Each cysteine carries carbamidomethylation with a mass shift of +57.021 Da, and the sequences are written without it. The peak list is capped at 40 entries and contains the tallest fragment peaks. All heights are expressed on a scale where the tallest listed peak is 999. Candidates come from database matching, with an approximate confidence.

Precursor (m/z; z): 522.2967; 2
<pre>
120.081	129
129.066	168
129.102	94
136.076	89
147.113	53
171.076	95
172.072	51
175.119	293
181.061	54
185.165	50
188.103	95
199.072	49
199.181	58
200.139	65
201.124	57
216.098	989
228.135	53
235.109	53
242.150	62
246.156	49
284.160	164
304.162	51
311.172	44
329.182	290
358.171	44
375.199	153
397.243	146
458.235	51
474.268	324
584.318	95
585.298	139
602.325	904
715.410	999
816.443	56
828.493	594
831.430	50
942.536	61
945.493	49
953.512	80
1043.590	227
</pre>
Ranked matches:
1. GASLIQEGLR (0.70)
Observed mass: 1042.579 Da
Ion assignments:
  715.410 y6
  216.098 b3
  602.325 y5
  828.493 y7
  474.268 y4
  175.119 y1
  329.182 b4
  1043.590 precursor
  129.066 b2
  585.298 y5-NH3
  188.103 a3
  584.318 y5-H2O
  242.150 int(IQ)
  201.124 int(SL)
  311.172 b4-H2O

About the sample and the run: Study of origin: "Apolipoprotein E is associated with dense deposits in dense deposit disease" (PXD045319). The sample comes from Homo sapiens. Proteolysis: trypsin.